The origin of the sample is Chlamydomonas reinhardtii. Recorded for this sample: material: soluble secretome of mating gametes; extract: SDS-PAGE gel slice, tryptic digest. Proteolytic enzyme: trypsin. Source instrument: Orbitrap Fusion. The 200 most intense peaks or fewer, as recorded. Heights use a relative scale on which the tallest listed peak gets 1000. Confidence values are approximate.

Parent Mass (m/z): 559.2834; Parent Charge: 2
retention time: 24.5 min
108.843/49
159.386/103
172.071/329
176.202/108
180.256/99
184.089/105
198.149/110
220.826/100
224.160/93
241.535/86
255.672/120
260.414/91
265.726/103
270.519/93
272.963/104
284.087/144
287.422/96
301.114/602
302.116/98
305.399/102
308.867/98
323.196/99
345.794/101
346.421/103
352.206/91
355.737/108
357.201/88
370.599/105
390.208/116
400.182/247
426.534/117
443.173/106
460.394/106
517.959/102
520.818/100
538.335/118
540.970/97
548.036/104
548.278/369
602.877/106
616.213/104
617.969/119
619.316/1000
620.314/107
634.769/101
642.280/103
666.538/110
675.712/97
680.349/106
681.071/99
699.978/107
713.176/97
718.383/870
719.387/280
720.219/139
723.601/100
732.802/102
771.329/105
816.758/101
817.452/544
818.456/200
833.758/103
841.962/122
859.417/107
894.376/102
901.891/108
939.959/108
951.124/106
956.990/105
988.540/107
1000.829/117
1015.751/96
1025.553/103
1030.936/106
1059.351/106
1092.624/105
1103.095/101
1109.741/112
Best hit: NGEVVASASGAR
Estimated confidence: 99%
Monoisotopic mass: 1116.5523 Da
Precursor mass error: -0.1 ppm
Backbone bonds with an ion: 6 of 11
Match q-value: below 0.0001
Observed mass: 1116.552 Da
Identified fragments: 390.208: y4, 548.278: y6 +SA, 619.316: y7 +A, 718.383: y8 +V, 817.452: y9 +V, 172.071: b2 +NG, 301.114: b3 +E, 400.182: b4 +V, 284.087: b3-NH3, 302.116: b3 iso1, 620.314: y7 iso1, 719.387: y8 iso1, 818.456: y9 iso1